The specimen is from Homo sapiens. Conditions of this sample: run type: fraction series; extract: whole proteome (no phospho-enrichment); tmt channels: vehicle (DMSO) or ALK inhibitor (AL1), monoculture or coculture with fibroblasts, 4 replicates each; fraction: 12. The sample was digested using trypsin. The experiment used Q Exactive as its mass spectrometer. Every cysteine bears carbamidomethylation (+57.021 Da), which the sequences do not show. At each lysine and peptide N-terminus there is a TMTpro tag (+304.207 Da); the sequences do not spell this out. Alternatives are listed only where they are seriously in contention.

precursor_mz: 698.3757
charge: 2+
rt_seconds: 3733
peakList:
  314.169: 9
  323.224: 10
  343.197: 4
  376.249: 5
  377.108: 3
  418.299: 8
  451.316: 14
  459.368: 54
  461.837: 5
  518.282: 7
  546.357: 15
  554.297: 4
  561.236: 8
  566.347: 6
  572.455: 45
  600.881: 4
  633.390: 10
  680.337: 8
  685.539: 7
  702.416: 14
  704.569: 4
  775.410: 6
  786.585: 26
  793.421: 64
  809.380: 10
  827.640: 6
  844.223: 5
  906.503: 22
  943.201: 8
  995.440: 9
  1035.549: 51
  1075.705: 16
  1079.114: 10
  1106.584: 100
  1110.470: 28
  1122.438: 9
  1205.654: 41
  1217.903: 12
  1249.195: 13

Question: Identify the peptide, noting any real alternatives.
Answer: LQSCLEAVAT (confidence 99%)

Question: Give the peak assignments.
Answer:
1106.584	b7
793.421	b4
1035.549	b6
1205.654	b8
906.503	b5
546.357	b2
633.390	b3
418.299	b1
775.410	b4-H2O
343.197	y4-H2O

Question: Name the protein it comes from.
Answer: Protein ENL (MLLT1, Q03111), residues 550 to 559.

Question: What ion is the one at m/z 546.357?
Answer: m/z 546.357 is due to b2, that is, the first 2 residues (LQ), charge 1+.